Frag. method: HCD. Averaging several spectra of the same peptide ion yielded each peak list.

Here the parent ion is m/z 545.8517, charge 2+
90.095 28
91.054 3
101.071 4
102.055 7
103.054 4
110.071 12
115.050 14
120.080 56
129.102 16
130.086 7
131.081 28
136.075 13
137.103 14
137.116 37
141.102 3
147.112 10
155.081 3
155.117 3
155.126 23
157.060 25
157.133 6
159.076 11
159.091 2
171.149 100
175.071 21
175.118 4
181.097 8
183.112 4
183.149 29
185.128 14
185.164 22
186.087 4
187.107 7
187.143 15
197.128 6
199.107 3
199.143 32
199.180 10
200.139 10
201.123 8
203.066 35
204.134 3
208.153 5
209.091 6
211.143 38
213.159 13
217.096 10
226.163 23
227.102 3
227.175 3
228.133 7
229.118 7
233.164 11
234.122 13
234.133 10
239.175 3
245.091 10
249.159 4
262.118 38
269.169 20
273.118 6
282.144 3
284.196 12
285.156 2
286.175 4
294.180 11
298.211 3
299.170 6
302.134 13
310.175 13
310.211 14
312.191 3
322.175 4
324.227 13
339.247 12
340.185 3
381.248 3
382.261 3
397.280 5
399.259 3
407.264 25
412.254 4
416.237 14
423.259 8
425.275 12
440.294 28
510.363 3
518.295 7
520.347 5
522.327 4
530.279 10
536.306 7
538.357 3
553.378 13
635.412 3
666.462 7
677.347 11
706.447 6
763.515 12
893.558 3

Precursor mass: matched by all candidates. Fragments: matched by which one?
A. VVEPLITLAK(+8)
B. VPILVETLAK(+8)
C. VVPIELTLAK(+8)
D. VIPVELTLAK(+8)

Choice A, VVEPLITLAK(+8).

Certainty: 99%
Interpreted peaks: 102.055 imm E, 137.116 y1-H2O, 155.126 y1, 171.149 a2, 199.143 b2, 208.153 y2-H2O, 226.163 y2, 286.175 int. TLA, 310.175 b3-H2O, 322.175 int. EPL-H2O, 324.227 int. PLI, 339.247 y3, 340.185 int. EPL, 382.261 y7²⁺, 399.259 int. ITLA, 425.275 int. PLIT, 440.294 y4, 538.357 int. PLITL, 553.378 y5, 666.462 y6, 763.515 y7